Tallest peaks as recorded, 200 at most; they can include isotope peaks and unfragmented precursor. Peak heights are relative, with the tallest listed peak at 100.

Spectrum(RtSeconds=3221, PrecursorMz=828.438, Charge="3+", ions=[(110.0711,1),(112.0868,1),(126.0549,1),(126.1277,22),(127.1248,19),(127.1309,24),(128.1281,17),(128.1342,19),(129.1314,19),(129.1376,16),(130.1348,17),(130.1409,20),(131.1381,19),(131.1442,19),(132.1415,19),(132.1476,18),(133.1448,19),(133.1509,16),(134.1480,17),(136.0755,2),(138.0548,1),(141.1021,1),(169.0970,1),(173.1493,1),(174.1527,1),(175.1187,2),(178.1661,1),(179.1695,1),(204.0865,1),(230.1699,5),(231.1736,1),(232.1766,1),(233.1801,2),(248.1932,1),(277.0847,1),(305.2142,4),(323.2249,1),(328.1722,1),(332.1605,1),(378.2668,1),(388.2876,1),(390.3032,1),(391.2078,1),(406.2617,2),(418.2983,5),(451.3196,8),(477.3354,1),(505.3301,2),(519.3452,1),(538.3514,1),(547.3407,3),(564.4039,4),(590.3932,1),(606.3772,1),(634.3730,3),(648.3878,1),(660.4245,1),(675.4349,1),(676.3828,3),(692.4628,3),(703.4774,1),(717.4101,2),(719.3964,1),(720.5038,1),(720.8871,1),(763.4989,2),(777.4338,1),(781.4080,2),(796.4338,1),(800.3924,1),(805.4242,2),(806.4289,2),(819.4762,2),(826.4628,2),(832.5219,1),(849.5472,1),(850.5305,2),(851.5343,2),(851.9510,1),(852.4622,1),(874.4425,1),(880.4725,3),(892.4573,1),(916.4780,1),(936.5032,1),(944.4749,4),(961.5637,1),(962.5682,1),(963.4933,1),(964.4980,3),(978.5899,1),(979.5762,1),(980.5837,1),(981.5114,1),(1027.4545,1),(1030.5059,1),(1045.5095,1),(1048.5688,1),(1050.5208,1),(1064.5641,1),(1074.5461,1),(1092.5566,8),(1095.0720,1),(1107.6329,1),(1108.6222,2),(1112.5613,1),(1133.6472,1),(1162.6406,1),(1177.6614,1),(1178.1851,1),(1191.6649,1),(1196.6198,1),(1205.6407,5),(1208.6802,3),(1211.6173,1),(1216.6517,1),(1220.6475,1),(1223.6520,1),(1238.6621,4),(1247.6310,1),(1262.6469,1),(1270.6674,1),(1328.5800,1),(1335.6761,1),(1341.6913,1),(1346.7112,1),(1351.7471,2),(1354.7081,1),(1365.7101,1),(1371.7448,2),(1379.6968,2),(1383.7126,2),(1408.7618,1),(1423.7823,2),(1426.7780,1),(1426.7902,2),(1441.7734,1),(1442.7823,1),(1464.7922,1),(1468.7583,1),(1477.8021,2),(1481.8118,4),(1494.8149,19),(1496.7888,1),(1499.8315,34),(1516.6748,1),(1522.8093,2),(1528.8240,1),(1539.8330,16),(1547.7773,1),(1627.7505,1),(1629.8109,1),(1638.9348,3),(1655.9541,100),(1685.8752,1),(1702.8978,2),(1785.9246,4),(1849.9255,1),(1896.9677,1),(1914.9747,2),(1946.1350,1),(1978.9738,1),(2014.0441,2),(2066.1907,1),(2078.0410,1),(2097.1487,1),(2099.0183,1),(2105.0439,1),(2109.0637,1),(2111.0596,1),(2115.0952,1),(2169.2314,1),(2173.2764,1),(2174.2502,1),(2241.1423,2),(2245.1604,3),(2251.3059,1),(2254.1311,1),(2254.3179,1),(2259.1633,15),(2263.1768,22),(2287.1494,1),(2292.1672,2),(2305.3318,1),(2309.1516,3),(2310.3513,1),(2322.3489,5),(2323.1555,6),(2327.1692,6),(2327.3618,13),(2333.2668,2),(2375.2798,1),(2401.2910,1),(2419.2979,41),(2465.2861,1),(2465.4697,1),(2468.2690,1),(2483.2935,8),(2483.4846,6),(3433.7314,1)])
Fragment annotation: imm(R-17) = 112.0868, tag reporter = 126.1277, tag reporter = 127.1248, tag reporter = 127.1309, tag reporter = 128.1281, tag reporter = 128.1342, tag reporter = 129.1314, tag reporter = 129.1376, tag reporter = 130.1348, tag reporter = 130.1409, tag reporter = 131.1381, tag reporter = 131.1442, tag reporter = 132.1415, tag reporter = 132.1476, tag reporter = 133.1448, tag reporter = 133.1509, tag reporter = 134.1480, imm(Y) = 136.0755, y1 = 175.1187, intact tag = 305.2142, a1 = 378.2668, b1 = 406.2617, a2 = 477.3354, b2 = 505.3301, y2-17 = 590.3932, a3 = 606.3772, b3 = 634.3730, y3-17 = 703.4774, b4-64 = 717.4101, y3 = 720.5038, b4 = 781.4080, y4-17 = 832.5219, y4 = 849.5472, y11^2+ = 851.9510, b5-64 = 880.4725, a5 = 916.4780, b5 = 944.4749, y5-17 = 961.5637, y5-17 iso1 = 962.5682, y5 = 978.5899, b7-64 = 1048.5688, y6 = 1107.6329, b7 = 1112.5613, y7 = 1208.6802, y8-17 = 1354.7081, y8 = 1371.7448, y9 = 1442.7823, y10-17 = 1522.8093, y10 = 1539.8330, y11-17 = 1685.8752, y11 = 1702.8978, y12-64 = 1785.9246, y12 = 1849.9255, y13-64 = 1914.9747, y13 = 1978.9738, y14-64 = 2014.0441, y14 = 2078.0410, b14-17 = 2292.1672, p = 2483.2935
Sequence: [+304.2071]-TVEM[+15.9949]YPAYTEEELK[+304.2071]R (90%)
Mods: a TMTpro tag on the N-terminus, oxidation on M4 and a TMTpro tag on K14
Calculated mass: 2482.2911 Da
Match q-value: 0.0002
Protein match: Nucleobindin-1 (Nucb1, Q63083)
Protein positions: 334-348
Stretches of unproven order: L13-K14
Likely interfering peptide: [+304.2071]-LEEESAQLK[+304.2071], charge 2, m/z 827.98; its peaks: y1 = 451.3196, b2 = 547.3407, y2 = 564.4039, b3 = 676.3828, y3 = 692.4628, y4 = 763.4989, b4 = 805.4242, y5 = 850.5305, b5 = 892.4573, b6 = 963.4933, y6 = 979.5762, y7 = 1108.6222

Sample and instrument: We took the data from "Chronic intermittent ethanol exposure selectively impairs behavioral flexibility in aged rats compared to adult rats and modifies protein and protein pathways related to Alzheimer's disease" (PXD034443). The biological material was derived from Rattus norvegicus. The sample: material: hippocampus; time: young adult (8 weeks old at start); tmt mix: ethanol gavage and water gavage rats; fraction: 17. The digesting enzyme was trypsin. Run on Q Exactive HF.